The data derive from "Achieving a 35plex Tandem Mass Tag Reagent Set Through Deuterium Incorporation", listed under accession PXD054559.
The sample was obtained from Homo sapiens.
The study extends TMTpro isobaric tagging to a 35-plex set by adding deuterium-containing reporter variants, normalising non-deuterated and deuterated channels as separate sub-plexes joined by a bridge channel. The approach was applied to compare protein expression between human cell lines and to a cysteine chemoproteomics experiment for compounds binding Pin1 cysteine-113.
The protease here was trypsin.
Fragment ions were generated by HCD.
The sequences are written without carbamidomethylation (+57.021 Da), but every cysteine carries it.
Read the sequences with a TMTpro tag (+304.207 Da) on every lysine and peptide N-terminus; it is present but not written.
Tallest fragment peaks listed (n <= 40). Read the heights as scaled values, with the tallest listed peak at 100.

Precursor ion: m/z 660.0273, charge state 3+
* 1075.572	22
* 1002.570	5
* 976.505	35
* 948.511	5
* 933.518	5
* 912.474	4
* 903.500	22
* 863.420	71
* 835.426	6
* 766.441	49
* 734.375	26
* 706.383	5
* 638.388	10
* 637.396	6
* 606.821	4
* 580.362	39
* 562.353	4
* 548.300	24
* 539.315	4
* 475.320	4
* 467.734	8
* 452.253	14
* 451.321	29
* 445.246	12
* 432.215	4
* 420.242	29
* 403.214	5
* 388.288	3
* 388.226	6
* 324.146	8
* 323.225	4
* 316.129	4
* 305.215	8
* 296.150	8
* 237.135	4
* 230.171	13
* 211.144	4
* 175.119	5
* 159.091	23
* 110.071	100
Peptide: N(deam)GAWEIVHWEK
P(correct): 0.99
Mods: deamidation on N1
Molecular formula: C80[13C]14H138N18[15N]4O24
Monoisotopic mass: 1977.0605 Da
Precursor error: -0.2 ppm
Bonds covered: 9 of 10
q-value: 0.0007
Protein match: Phospholipid-transporting ATPase IA (ATP8A1, Q9Y2Q0)
Protein positions: 140-150
Fragment matches: 110.071 = Imm-H; 159.091 = Imm-W; 237.135 = internal VH; 296.150 = internal HW-CO; 305.215 = tag ion; 316.129 = internal WE; 324.146 = internal HW; 420.242 = b1; 451.321 = y1; 452.253 = y4²⁺; 548.300 = b3; 562.353 = y2-H2O; 580.362 = y2; 606.821 = b8²⁺; 706.383 = a4; 734.375 = b4; 766.441 = y3; 835.426 = a5; 863.420 = b5; 903.500 = y4; 948.511 = a6; 976.505 = b6; 1002.570 = y5; 1075.572 = b7